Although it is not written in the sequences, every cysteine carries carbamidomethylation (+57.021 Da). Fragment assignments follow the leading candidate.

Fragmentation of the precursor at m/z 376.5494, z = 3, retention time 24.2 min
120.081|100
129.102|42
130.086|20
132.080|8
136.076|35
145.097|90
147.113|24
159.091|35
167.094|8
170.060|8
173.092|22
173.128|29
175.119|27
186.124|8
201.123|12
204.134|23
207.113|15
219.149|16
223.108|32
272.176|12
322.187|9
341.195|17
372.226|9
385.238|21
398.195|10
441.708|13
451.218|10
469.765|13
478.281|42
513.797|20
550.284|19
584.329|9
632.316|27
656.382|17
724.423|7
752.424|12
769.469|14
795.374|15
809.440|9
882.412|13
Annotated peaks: 129.102 = y1-H2O; 130.086 = y1-NH3; 145.097 = a2; 147.113 = y1; 159.091 = Imm-W; 173.092 = b2; 186.124 = y2-H2O; 204.134 = y2; 372.226 = y4; 385.238 = y7++; 469.765 = y8-NH3++; 478.281 = y8++; 513.797 = y9++; 584.329 = internal-WIRQ; 656.382 = y6; 769.469 = y7
Sequences that fit:
1. TAWIRQPAGK (0.99)
Modifications: none | Elemental formula: C51H82N16O13 | Matched intensity: 47% | Cleavages seen: 7 of 9 | Observed mass: 1126.626 Da

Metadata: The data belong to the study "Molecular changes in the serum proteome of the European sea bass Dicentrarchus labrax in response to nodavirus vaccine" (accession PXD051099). The sample under study is from Dicentrarchus labrax. The sample: material: blood serum. The protease here was trypsin. The data come from Orbitrap Exploris 480.